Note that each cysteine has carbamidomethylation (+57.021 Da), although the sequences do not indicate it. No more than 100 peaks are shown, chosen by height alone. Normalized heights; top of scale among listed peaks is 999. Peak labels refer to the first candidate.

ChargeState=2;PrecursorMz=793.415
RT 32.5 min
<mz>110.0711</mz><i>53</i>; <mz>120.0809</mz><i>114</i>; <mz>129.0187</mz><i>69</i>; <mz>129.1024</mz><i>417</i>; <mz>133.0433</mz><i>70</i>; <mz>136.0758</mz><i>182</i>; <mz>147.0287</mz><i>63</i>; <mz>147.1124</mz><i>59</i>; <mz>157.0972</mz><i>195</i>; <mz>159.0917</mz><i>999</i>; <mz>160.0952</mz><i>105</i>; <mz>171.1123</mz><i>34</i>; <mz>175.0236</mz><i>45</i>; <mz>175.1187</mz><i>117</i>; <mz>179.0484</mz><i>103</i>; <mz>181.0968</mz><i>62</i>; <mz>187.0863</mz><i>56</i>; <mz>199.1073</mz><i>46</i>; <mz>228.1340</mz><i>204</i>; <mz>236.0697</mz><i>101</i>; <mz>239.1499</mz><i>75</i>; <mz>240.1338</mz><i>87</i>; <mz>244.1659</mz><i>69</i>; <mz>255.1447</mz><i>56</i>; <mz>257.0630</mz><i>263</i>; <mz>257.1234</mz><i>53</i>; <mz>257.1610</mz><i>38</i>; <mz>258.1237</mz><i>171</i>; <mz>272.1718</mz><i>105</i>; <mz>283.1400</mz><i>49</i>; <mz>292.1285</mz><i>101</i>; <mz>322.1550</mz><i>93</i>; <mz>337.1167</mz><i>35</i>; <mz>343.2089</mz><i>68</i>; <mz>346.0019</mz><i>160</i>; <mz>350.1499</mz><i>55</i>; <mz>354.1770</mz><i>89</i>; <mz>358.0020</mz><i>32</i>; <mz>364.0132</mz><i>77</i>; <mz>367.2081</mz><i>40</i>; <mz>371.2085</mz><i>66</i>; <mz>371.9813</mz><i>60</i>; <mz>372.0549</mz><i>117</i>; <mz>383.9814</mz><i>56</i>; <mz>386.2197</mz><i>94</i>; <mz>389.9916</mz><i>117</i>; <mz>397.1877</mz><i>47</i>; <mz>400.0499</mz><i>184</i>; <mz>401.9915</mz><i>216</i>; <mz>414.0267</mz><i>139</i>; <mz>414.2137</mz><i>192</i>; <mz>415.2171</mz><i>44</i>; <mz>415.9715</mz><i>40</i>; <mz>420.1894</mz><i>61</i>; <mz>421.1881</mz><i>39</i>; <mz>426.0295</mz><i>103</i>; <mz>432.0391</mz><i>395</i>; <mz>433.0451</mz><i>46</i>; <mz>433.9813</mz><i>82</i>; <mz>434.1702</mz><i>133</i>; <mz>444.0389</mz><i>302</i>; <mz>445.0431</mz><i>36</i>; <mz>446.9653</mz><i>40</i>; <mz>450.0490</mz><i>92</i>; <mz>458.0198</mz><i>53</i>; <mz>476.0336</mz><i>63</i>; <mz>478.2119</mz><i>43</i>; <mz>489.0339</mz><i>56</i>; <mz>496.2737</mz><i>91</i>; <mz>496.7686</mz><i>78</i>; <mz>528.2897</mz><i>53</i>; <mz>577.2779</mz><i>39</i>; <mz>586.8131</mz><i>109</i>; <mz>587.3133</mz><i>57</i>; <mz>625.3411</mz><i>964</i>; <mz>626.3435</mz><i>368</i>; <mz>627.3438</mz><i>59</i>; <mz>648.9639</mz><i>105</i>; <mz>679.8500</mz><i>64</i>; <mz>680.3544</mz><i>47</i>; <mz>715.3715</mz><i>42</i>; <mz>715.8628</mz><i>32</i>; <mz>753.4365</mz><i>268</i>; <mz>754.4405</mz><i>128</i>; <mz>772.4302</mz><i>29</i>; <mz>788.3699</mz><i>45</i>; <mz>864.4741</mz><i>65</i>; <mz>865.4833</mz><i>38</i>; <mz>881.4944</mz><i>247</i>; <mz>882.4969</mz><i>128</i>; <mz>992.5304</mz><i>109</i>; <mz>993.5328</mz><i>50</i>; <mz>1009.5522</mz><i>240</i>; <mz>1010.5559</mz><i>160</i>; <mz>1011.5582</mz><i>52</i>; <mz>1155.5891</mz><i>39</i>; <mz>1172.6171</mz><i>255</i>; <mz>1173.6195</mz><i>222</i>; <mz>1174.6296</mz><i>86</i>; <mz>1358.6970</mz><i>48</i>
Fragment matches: a1+ at 129.10, imm. Y at 136.08, b1+ at 157.10, imm. W at 159.09, imm. W isotope at 160.10, y1+ at 175.12, b2+ at 228.13, y2-NH3+ at 255.14, internal QQ at 257.12, internal QK at 257.16, internal AW at 258.12, y2+ at 272.17, internal PGQ at 283.14, internal YQ at 292.13, internal WY-CO at 322.16, y3+ at 343.21, internal WY at 350.15, internal PGQA at 354.18, a3+ at 386.22, b3+ at 414.21, b3+ isotope at 415.22, internal YQQ at 420.19, internal AWY at 421.19, internal WYQ at 478.21, y9-NH3++ at 496.77, y5+ at 528.29, b4+ at 577.28, y10++ at 586.81, y10++ isotope at 587.31, y6+ at 625.34, y6+ isotope at 626.34, y6+ 2nd isotope at 627.34, y11++ at 679.85, y11++ isotope at 680.35, y12++ at 715.37, y7+ at 753.44, y7+ isotope at 754.44, y8-NH3+ at 864.47, y8-NH3+ isotope at 865.48, y8+ at 881.49, y8+ isotope at 882.50, y9-NH3+ at 992.53, y9-NH3+ isotope at 993.53, y9+ at 1009.55, y9+ isotope at 1010.56, y9+ 2nd isotope at 1011.56, y10-NH3+ at 1155.59, y10+ at 1172.62, y10+ isotope at 1173.62, y10+ 2nd isotope at 1174.63, y11+ at 1358.70
Peptide candidates:
1. (carb)-LAWYQQKPGQAPR	near certain
Formula: C72H108N22O19
Backbone bonds with an ion: 11 of 12
Precursor neutral mass: 1584.815 Da
Order not fixed by the main ion series: G9-Q10

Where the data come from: Sample from Homo sapiens. Sample details: material: lung tissue; clinical group: adjacent non-tumor lung; method: label-free LC-MS/MS, Q Exactive, basic reversed-phase fractionation; fraction: bRPLC fraction 01. Fragmentation = HCD.